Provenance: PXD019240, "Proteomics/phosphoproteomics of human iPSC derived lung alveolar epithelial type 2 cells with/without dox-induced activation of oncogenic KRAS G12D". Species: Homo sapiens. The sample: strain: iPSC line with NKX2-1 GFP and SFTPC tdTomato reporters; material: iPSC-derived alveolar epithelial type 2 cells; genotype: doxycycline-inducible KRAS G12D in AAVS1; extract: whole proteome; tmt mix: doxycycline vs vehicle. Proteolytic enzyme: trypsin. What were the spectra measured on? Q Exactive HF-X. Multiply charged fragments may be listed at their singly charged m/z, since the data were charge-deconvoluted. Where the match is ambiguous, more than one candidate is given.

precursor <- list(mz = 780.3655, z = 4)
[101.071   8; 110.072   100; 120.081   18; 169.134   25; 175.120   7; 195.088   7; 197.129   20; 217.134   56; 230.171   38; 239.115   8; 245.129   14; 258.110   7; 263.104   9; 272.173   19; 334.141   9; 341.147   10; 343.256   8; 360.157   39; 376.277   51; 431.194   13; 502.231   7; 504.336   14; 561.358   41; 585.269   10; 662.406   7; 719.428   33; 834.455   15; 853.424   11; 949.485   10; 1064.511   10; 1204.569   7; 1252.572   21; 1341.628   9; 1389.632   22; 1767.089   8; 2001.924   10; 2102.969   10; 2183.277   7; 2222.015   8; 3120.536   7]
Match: VPFDAATLHTSTAM[Oxidation]AAQHGMDDDGTGQK[TMT6plex]
Confidence: fairly confident
Could also be: n/a
PTMs: oxidation on M14 and a TMT 6/10/11-plex tag on K28
Chemical formula: C127[13C]4H205N36[15N]O47S2
Monoisotopic mass: 3117.4335 Da
Error: -0.2 ppm
Explained intensity: 85%
Backbone bonds with an ion: 11 of 27
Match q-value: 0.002
Source protein: Gelsolin (GSN, P06396)
Position in protein: 420-447
Species: Homo sapiens
Residues the ladder does not order: V1-P2, F3-Q17, G19-M20
Interpreted peaks: immonium Q = 101.071, immonium H = 110.072, immonium F = 120.081, a2 = 169.134, int(HG) = 195.088, b2 = 197.129, int(PF-CO) = 217.134, whole tag = 230.171, int(HT) = 239.115, int(PF) = 245.129, int(DAA) = 258.110, int(FD) = 263.104, int(FDA) = 334.141, int(PFD) = 360.157, y1 = 376.277, int(PFDA) = 431.194, int(PFDAA) = 502.231, y2 = 504.336, y3 = 561.358, y4 = 662.406, y5 = 719.428, y6 = 834.455, y7 = 949.485, y8 = 1064.511, y10 = 1252.572, y11 = 1389.632, y18-CH4SO = 2001.924, y19-CH4SO = 2102.969